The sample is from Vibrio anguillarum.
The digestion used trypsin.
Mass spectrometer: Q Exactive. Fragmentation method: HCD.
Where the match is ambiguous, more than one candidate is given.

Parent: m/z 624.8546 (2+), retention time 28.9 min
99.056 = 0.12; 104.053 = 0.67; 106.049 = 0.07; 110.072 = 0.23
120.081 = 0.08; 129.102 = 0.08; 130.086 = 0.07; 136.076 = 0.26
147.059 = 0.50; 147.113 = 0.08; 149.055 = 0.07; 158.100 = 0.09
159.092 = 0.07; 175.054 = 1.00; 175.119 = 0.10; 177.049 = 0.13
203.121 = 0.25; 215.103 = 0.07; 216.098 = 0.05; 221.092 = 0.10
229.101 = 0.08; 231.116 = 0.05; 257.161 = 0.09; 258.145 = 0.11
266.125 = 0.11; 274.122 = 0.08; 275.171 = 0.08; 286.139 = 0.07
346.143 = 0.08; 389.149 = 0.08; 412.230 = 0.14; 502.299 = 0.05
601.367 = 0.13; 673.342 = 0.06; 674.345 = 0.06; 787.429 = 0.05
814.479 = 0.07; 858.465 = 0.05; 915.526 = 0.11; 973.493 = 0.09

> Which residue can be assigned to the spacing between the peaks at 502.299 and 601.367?
Observed difference: 99.068. Matching residue: valine (V). Residue mass: 99.068.

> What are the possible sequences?
YGITNVVEVVR - firm, 99%

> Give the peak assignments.
136.076 (imm. Y), 175.119 (y1), 221.092 (b2), 257.161 (y2-NH3), 502.299 (y4), 601.367 (y5), 814.479 (y7), 915.526 (y8)

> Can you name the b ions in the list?
b2.